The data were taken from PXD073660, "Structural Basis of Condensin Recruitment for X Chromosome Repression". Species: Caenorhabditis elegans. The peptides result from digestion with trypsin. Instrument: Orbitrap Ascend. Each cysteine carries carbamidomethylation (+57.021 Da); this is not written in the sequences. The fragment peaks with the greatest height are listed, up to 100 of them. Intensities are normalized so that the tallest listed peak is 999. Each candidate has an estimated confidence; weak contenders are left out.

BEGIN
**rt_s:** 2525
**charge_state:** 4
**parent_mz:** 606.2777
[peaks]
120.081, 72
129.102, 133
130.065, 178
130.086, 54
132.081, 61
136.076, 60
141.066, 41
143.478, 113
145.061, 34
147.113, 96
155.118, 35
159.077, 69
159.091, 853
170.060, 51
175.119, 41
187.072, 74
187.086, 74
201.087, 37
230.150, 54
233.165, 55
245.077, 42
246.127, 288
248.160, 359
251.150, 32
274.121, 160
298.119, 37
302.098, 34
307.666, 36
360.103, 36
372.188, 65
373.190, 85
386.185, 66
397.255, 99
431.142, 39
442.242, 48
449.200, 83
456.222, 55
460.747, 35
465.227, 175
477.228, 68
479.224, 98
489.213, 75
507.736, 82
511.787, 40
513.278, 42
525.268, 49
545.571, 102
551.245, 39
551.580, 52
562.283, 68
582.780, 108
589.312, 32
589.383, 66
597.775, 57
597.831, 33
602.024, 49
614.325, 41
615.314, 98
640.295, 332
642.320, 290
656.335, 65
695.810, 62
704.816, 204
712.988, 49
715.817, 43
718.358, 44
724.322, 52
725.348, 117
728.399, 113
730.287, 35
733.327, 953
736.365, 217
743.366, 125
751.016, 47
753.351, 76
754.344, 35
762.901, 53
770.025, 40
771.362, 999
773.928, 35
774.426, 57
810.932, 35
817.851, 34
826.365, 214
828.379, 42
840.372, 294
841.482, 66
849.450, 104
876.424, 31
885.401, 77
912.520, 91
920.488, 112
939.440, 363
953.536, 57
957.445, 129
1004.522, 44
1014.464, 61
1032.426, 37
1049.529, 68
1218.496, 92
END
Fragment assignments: 147.11 y(1), 248.16 y(2), 477.23 y(4), 736.37 y(6), 246.13 y(6)^3, 849.45 y(7), 920.49 y(8), 460.75 y(8)^2, 1049.53 y(9), 525.27 y(9)^2, 582.78 y(10)^2, 640.30 y(11)^2, 704.82 y(12)^2, 733.33 y(13)^2, 826.37 y(14)^2, 551.25 y(14)^3, 712.99 y(18)^3, 442.24 b(4), 513.28 b(5), 642.32 b(6), 771.36 b(7), 386.19 b(7)^2, 957.45 b(8), 479.22 b(8)^2, 1014.46 b(9), 507.74 b(9)^2, 129.10 y(1)-H2O, 130.09 y(1)-NH3, 230.15 y(2)-H2O, 718.36 y(6)-H2O, 695.81 y(12)-H2O^2, 724.32 y(13)-H2O^2, 817.85 y(14)-NH3^2, 753.35 b(7)-H2O, 754.34 b(7)-NH3, 939.44 b(8)-H2O, 145.06 a(2), 614.33 a(6), 743.37 a(7), 602.02 prec-NH3^4, 159.08 internal-GE-CO, 187.07 internal-GE, 201.09 internal-AE, 245.08 internal-ED, 302.10 internal-GED, 360.10 internal-EDD, 431.14 internal-DDEA, 489.21 internal-MKND, 159.09 W immonium, 551.58 y(14)^3 iso1
Candidate peptides:
- N[Deamidated]GIRAEEWGEDDEAIMKNDTK (fairly confident)
Mass error: +2.6 ppm
Explained intensity: 68%
Backbone bonds with an ion: 16 of 20
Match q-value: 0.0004
Protein match: Condensin complex subunit dpy-26 (dpy-26, G5EGE9)
Protein positions: 501-521
Protein's organism: Caenorhabditis elegans
Precursor neutral mass: 2421.082 Da
Residues whose order the peaks leave open: N1-I3, M16-K17, N18-D19